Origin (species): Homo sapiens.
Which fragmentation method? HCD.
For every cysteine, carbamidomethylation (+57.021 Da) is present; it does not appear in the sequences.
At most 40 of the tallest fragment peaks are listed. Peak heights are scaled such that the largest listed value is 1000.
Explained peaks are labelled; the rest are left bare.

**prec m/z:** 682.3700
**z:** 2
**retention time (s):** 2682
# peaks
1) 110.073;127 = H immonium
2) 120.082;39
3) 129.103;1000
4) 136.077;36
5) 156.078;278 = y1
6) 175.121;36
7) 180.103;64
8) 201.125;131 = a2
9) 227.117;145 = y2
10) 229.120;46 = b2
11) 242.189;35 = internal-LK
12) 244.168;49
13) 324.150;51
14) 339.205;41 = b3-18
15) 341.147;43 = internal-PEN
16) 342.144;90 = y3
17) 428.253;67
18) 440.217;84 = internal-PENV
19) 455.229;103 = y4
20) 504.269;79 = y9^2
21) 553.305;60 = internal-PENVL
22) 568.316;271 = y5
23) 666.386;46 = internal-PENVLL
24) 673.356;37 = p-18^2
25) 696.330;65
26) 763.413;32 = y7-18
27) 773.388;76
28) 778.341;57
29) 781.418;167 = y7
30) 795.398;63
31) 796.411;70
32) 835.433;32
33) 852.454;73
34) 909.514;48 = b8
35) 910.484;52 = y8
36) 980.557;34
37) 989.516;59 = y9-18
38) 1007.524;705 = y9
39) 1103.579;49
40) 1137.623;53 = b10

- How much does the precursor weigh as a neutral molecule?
  1362.725 Da [(m/z − 1.00728) × 2].

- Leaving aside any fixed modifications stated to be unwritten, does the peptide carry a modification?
  No.

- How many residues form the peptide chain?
  Residue count: 12.

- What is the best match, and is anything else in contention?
  1. DLKPENVLLDAH (prob. 99%)

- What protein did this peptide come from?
  5'-AMP-activated protein kinase catalytic subunit alpha-2 (PRKAA2, P54646), residues 139 to 150 (shared; other genes: 1).

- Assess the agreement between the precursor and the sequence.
  The theoretical m/z is 682.3644, which gives an error of +8.1 ppm.

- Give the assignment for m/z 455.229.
  The ion at m/z 455.229 is y4, corresponding to the last 4 residues (LDAH), charge 1+.

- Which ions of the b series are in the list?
  b2, b8 and b10.